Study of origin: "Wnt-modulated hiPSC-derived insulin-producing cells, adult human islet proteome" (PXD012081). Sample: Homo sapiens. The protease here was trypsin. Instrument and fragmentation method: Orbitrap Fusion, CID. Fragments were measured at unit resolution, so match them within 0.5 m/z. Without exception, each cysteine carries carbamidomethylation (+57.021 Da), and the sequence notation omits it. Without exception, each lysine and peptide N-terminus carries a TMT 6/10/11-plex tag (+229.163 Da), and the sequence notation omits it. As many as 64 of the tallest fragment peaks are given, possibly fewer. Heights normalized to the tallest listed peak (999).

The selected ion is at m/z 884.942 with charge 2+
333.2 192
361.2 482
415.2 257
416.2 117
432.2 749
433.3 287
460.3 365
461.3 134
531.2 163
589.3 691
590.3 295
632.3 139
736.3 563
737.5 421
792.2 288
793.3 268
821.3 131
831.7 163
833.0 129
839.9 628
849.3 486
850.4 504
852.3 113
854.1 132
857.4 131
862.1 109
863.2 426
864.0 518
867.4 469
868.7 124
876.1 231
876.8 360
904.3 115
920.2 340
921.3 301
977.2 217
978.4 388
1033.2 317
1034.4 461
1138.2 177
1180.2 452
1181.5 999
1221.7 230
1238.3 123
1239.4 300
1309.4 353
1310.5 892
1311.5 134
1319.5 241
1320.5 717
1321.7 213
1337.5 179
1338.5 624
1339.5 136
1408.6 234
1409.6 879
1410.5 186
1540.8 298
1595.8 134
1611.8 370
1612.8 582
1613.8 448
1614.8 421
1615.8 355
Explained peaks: a1 333.2; b1 361.2; y3-NH3 415.2; y3 432.2; y3 isotope 433.3; b2 460.3; b2 isotope 461.3; y4 531.2; b3 589.3; b3 isotope 590.3; y5 632.3; b4 736.3; y6 792.2; parent-H2O++ 876.1; b8-NH3 1221.7; y10 1309.4; b9 1337.5; y11 1408.6
Best match: MVEFLQCTVPCR (secure)
Elemental formula: C73[13C]4H126N19[15N]O21S3
Calculated monoisotopic mass: 1767.8673 Da
Explained intensity: 27%
Bonds covered: 8 of 11
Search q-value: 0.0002
From protein: 60S ribosomal export protein NMD3 (NMD3, Q96D46)
Species: Homo sapiens
Precursor neutral mass: 1767.869 Da
Residues the ladder does not order: L5-Q6, P10-R12